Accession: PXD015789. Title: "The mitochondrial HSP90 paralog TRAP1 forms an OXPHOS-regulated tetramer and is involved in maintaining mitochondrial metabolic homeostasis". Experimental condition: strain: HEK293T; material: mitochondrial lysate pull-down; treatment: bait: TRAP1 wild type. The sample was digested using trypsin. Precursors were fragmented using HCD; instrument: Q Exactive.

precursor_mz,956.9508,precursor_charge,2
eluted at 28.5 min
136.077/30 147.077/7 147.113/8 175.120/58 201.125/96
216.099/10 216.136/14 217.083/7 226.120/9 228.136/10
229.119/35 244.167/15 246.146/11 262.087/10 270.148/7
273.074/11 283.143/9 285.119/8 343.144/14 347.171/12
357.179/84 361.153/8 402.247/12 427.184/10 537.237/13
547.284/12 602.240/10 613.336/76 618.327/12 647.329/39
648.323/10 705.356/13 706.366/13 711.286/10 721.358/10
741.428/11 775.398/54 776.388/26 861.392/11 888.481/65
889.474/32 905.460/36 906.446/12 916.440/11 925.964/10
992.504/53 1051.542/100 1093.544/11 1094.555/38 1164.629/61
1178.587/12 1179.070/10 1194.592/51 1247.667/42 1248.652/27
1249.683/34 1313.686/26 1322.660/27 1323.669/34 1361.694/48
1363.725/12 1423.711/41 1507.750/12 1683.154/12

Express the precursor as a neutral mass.
The calculation (m/z − 1.00728) × 2 returns 1911.887 Da.

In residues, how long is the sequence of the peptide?
18 residues in total.

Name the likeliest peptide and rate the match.
DIQM[+15.9949]TQSTSSLSASLGDR (99%)

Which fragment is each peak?
201.125 → a2
357.179 → b3
175.120 → y1
992.504 → y10
905.460 → y9
229.119 → b2
705.356 → y7
547.284 → y5
347.171 → y3
618.327 → y6
1093.544 → y11

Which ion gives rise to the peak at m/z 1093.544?
m/z 1093.544 is due to y11, that is, the last 11 residues (TSSLSASLGDR), charge 1+.

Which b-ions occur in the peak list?
b2 and b3.